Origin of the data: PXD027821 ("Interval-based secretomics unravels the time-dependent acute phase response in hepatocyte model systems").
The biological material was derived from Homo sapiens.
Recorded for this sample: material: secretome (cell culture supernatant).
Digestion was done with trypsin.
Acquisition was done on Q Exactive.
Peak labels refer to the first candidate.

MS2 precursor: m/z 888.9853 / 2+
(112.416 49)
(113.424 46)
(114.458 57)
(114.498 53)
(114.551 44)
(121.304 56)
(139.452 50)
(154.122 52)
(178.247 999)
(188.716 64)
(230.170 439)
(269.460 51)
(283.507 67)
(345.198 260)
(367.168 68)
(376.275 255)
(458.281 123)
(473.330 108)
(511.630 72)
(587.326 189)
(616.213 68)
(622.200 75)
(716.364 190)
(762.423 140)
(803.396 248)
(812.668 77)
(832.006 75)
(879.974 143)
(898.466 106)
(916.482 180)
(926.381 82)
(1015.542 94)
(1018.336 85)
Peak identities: 376.28 is y1 +K(+229.16), 762.42 is y4 +QEE, 345.20 is b1 +(+229.16)-D, 458.28 is b2 +L, 587.33 is b3 +E, 716.36 is b4 +E, 803.40 is b5 +S, 916.48 is b6 +I, 1015.54 is b7 +V, 898.47 is b6-H2O, 879.97 is parent-H2O 2+, 230.17 is tag ion
Plausible peptides: {"(+229.16)-DLEESIVQEEK(+229.16)": "very high, 99%"}
Formula: C71[13C]8H131N15[15N]2O28
Calculated mass: 1775.9559 Da
Protein match: TBC1 domain family member 2B (TBC1D2B, Q9UPU7)
Observed mass: 1775.956 Da
Order taken from the database: Q8-E10